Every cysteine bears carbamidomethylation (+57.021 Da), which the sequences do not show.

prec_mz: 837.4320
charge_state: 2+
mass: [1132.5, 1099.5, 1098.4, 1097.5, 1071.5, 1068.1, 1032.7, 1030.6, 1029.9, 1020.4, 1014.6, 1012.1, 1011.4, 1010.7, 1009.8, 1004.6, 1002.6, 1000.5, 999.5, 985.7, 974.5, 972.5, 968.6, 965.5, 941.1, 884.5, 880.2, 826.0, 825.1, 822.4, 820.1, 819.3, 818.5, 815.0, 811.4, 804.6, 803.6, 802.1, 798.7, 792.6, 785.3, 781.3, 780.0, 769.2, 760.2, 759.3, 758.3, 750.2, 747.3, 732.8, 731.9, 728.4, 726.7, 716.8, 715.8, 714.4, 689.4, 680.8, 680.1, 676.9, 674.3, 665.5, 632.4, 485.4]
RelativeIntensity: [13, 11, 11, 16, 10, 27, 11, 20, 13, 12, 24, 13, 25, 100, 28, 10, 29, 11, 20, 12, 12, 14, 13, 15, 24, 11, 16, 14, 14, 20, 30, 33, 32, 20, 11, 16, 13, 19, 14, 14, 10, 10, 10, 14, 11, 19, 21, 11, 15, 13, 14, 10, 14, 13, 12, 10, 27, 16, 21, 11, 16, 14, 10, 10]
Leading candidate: LSLTQEAIEGFYFR - high
PTMs: none
Formula: C78H116N18O23
Precursor mass error: +2.0 ppm
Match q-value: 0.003
Organism: Ceratopteris richardii
Peak assignments: 485.4 y3; 632.4 y4; 689.4 y5; 818.5 y6; 968.6 b9-NH3; 985.7 b9; 1002.6 y8

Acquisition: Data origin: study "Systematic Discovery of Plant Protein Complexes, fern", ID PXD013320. The sample was sourced from Ceratopteris richardii. The proteins underwent trypsin digestion. Spectrometer: Orbitrap Fusion. Fragment m/z values are accurate only to about 0.5.